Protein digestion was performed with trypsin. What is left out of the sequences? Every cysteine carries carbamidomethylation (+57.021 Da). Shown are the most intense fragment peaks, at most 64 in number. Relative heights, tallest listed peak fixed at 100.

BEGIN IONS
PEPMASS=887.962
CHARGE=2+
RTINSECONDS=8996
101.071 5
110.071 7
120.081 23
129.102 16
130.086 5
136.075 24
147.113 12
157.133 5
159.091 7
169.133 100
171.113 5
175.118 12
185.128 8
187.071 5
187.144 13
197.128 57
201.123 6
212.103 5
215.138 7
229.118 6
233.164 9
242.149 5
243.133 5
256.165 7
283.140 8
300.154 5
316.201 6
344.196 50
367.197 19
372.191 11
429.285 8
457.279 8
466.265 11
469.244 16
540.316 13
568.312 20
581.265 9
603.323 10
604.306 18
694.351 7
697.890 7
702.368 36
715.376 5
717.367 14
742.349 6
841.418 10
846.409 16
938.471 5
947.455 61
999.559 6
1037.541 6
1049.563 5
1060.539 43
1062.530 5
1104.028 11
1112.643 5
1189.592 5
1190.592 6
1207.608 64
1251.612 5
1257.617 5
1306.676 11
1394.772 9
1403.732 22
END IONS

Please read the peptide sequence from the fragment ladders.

The 2+ precursor ion, m/z 887.962, has neutral mass 1773.909 Da.

y ladder from the C-terminus, baseline water + proton = 19.018:
y1 147.113: +128.095 = K
y3 367.197: +220.084 = maybe G + Y; order not shown
y4 466.265: +99.068 = V
y5 603.323: +137.058 = H
y6 717.367: +114.044 = N
y7 846.409: +129.042 = E
y8 947.455: +101.046 = T
y9 1060.539: +113.084 = L/I
y10 1207.608: +147.069 = F
y11 1306.676: +99.068 = V
y12 1403.732: +97.056 = P
Final y -> MH+: 371.18 = an unread stretch

Starting from a proton (1.007), the b series reads from the N-terminus:
b? 372.191: +371.184 = an unread stretch
b? 469.244: +97.053 = P
b? 568.312: +99.068 = V
b? 715.376: +147.064 = F

Combined: [gap 371.184]PVFLTENHV[gap 220.084]K. These steps give only the mass of each gap. Read L as L or I.

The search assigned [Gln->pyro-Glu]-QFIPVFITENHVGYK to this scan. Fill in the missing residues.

371.184: [Gln->pyro-Glu]-QFI, 371.185 by calculation
220.084: GY, 220.085 by calculation
The peptide's calculated mass is 1773.909 Da.

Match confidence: 99%
Ions assigned:
  101.071 Q immonium
  110.071 H immonium
  120.081 F immonium
  129.102 y(1)-H2O
  130.086 y(1)-NH3
  136.075 Y immonium
  147.113 y(1)
  169.133 internal PV-CO
  187.144 internal IT-CO
  197.128 internal PV
  215.138 internal IT
  344.196 a(3)
  367.197 y(3)
  372.191 b(3)
  457.279 internal FIPV
  466.265 y(4)
  469.244 b(4)
  540.316 a(5)
  568.312 b(5)
  603.323 y(5)
  604.306 y(10)²⁺
  702.368 y(12)²⁺
  715.376 b(6)
  717.367 y(6)
  846.409 y(7)
  947.455 y(8)
  1060.539 y(9)
  1189.592 y(10)-H2O
  1190.592 y(10)-NH3
  1207.608 y(10)
  1306.676 y(11)
  1403.732 y(12)